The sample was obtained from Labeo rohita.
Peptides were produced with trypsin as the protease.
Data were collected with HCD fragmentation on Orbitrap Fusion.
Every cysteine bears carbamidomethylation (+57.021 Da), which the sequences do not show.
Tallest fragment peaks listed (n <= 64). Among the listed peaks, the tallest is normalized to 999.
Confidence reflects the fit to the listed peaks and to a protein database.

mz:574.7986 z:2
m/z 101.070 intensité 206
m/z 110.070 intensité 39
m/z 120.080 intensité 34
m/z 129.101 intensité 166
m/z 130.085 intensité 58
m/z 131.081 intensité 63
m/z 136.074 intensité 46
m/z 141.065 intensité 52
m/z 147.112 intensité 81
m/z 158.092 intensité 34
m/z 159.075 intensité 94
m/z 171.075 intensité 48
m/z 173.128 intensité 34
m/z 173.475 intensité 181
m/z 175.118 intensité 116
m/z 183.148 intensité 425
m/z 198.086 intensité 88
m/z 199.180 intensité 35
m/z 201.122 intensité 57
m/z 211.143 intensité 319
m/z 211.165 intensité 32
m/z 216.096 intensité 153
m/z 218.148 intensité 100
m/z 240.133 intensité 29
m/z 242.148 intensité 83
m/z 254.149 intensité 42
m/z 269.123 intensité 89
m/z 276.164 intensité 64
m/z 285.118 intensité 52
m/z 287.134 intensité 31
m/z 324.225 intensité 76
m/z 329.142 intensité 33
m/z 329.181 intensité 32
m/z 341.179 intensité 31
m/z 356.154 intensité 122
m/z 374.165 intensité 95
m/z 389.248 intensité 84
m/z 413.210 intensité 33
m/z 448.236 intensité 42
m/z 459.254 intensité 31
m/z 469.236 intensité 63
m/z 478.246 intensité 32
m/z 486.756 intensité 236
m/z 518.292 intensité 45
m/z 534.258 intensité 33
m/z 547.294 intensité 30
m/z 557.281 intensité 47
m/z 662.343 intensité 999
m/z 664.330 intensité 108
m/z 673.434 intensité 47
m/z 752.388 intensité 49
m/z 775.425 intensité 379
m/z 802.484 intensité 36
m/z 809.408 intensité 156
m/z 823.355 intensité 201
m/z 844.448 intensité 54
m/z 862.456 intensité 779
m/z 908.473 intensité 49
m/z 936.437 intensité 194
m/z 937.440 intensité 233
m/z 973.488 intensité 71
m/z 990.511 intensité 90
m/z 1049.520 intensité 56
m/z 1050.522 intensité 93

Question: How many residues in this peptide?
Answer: Residues: 11.

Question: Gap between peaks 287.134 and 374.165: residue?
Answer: The gap equals 87.031 and corresponds to serine (S), which has a residue mass of 87.032.

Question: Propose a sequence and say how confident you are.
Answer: ASQSLSGEITR - almost certain, 99%

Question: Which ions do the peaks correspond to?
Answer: {"y1": 175.118, "y2": 276.164, "y3": 389.248, "y4": 518.292, "y6": 662.343, "y7": 775.425, "y8": 862.456, "y9": 990.511, "b2": 159.075, "b3": 287.134, "b4": 374.165, "y1-NH3": 158.092, "y8-H2O": 844.448, "y9-NH3": 973.488, "y9-H2O²⁺": 486.756, "b2-H2O": 141.065, "b3-H2O": 269.123, "b4-H2O": 356.154, "b5-H2O": 469.236, "a2": 131.081, "internal-SL-CO": 173.128, "internal-SQ-H2O": 198.086, "internal-SL": 201.122, "internal-SQ": 216.096, "internal-QSL": 329.181, "Q immonium": 101.070}

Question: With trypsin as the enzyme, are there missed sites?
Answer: Count: 0.

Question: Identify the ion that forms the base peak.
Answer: Ion y6 is the peak at m/z 662.343: the last 6 residues (SGEITR), charge 1+.